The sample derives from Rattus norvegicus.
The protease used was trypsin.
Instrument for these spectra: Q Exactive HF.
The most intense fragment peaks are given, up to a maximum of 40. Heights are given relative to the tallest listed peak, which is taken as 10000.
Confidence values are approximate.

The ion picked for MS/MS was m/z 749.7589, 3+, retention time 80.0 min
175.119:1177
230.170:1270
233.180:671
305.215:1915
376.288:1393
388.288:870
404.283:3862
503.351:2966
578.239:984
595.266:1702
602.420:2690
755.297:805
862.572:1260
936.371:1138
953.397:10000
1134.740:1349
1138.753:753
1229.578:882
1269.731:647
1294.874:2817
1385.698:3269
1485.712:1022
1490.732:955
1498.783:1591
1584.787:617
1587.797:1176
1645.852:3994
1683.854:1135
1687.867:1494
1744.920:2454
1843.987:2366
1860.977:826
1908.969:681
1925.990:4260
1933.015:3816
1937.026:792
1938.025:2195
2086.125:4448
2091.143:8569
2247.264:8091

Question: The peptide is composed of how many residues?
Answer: It has 13 residues.

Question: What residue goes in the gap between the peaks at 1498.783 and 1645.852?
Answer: The residue mass of phenylalanine (F) is 147.068, which matches the gap of 147.069.

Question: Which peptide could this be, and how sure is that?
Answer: [TMTpro]-VVVFIK[TMTpro]PTC[Carbamidomethyl]PYC[Carbamidomethyl]R, probability 0.99

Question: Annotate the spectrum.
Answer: 175.119 is y1, 305.215 is tag ion, 376.288 is a1, 404.283 is b1, 503.351 is b2, 578.239 is y4-NH3, 595.266 is y4, 602.420 is b3, 755.297 is y5, 862.572 is b5, 936.371 is y7-NH3, 953.397 is y7, 1294.874 is b6, 1385.698 is y8, 1498.783 is y9, 1645.852 is y10, 1744.920 is y11, 1843.987 is y12, 2247.264 is prec

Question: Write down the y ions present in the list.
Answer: y1, y4, y5, y7, y8, y9, y10, y11 and y12.

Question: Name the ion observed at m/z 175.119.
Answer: For m/z 175.119, the assignment is y1: the last residue (R), charge 1+.

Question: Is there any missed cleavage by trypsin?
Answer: There are none.